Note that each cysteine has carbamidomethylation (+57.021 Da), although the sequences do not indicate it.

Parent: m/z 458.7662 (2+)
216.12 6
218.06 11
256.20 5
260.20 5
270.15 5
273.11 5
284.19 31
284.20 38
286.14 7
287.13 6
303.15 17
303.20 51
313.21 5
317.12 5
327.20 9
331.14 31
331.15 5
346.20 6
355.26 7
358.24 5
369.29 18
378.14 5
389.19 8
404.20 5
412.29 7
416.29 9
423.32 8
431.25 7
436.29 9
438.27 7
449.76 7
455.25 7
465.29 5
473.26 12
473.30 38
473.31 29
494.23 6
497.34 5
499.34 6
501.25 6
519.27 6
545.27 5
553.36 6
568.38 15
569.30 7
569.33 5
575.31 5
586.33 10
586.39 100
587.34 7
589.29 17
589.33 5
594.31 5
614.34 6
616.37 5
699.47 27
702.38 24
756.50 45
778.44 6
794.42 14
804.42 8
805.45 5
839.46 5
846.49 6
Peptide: CGIIGIVGK
Confidence: confident
Lower-ranked matches: nothing close
Chemical formula: C40H73N11O11S | Precursor error: -3.6 ppm | Source protein: Glutamine--fructose-6-phosphate aminotransferase [isomerizing] (glmS, Q9ABV2) | Protein positions: 2-10 | Species: Caulobacter vibrioides | Precursor neutral mass: 915.518 Da | Order not fixed by the main ion series: V7-K9
Fragment annotation: y6 (586.39); y3 (303.20); y8 (756.50); y5 (473.30); GII internal (284.20); b3 (331.14); y7 (699.47); a3 (303.15); b2 (218.06); y4 (416.29); GIVG internal (327.20); precursor-H2O(2+) (449.76); b6 (614.34); b5 (501.25)

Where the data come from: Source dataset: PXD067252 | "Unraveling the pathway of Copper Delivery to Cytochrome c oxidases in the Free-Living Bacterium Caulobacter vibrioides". Organism(s): Caulobacter vibrioides NA1000. Sample details: strain: NA1000; material: whole cells. The digest was prepared with trypsin. Instrument = timsTOF Pro.